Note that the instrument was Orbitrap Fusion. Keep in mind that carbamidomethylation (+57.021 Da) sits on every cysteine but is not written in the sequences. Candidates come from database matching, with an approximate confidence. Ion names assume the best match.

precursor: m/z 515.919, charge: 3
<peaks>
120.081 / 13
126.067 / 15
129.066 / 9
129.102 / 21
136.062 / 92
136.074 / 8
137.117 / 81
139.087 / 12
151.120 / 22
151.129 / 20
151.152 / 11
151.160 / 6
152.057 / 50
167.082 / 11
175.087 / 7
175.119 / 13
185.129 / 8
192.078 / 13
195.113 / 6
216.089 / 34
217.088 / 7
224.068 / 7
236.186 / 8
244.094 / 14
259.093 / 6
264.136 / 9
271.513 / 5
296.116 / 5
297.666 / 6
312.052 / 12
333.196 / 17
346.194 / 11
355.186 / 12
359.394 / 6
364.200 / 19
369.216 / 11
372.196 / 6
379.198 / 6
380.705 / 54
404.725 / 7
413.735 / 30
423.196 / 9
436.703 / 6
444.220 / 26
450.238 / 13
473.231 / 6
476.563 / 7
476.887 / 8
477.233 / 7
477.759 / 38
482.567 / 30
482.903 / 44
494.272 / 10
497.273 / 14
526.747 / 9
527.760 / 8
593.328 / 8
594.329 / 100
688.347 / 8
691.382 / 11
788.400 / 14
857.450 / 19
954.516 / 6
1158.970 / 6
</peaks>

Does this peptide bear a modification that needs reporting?
Yes (a heavy SILAC label on K2, phosphorylation on S7 and a heavy SILAC label on R13).

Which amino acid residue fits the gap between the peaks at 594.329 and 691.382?
Gap 97.053: proline (P), residue mass 97.053.

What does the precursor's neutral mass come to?
The expression (m/z − 1.00728) × 3 evaluates to 1544.735 Da.

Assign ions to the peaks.
| m/z | ion |
|---|---|
| 185.129 | y1 |
| 369.216 | y3 |
| 497.273 | y4 |
| 594.329 | y5 |
| 297.666 | y5^2 |
| 691.382 | y6 |
| 346.194 | y6^2 |
| 526.747 | y9^2 |
| 482.903 | y12^3 |
| 236.186 | b2 |
| 494.272 | b4 |
| 380.705 | y7-H3PO4^2 |
| 857.450 | y8-H3PO4 |
| 954.516 | y9-H3PO4 |
| 477.759 | y9-H3PO4^2 |

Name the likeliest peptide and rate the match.
1. VK(+8)EEPPS(ph)PPQSPR(+10) - secure